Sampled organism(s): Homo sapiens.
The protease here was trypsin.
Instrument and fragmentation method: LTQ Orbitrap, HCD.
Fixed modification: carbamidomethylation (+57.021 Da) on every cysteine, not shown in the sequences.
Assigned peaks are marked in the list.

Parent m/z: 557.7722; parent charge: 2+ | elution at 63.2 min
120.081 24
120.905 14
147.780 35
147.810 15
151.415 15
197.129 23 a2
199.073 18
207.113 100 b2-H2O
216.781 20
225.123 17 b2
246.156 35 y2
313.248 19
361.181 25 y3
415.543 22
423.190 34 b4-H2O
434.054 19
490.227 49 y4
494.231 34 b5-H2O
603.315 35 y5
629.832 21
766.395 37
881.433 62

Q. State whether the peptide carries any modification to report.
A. Yes, list cyclisation to pyroglutamate on the N-terminus.

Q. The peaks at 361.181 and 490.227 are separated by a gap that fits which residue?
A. Observed 129.046, residue mass 129.043, matched to glutamate (E).

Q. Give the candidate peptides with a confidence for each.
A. [-17.0265]-QLESAIEDAR (99%)